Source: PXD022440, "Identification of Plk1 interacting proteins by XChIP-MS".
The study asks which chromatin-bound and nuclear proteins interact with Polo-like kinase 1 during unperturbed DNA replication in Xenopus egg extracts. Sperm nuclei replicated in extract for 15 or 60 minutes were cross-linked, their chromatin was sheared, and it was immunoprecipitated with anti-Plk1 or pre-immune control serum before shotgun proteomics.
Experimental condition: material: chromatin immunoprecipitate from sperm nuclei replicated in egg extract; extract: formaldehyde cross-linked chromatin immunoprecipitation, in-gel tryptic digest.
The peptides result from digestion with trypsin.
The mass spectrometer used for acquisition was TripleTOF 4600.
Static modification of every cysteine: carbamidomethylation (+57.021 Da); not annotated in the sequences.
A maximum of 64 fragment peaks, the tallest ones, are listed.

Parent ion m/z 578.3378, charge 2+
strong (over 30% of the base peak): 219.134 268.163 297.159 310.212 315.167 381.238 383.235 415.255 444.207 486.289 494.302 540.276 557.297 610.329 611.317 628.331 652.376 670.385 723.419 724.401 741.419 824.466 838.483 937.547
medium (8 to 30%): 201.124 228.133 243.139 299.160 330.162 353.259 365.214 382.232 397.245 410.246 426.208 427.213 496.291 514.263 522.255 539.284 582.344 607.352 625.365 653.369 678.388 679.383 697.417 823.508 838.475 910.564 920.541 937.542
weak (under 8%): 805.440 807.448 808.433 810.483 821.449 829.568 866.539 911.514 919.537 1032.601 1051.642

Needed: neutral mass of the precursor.
First m/z − 1.00728, then × 2: 1154.661 Da.

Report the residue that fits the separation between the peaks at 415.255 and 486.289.
Measured gap 71.034 versus residue mass 71.037: a match to alanine (A).

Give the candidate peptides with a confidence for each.
INSIEIAPVLS
Probability correct: 99%

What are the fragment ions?
y2 = 219.134 | y4 = 415.255 | y5 = 486.289 | b2 = 228.133 | b3 = 315.167 | b5 = 557.297 | b6 = 670.385 | b7 = 741.419 | b8 = 838.475 | b9 = 937.542 | y2-H2O = 201.124 | y4-H2O = 397.245 | y8-H2O = 823.508 | b3-H2O = 297.159 | b4-H2O = 410.246 | b5-H2O = 539.284 | b5-NH3 = 540.276 | b6-H2O = 652.376 | b7-NH3 = 724.401 | b8-NH3 = 821.449 | b9-H2O = 919.537 | b10-H2O = 1032.601 | internal-PVL = 310.212 | internal-NSIE = 444.207

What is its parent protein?
Large ribosomal subunit protein bL21m (mrpl21.L, Q3KPT2), residues 191 to 201.

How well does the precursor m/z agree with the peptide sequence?
Calculated m/z 578.3346 implies an error of +5.5 ppm.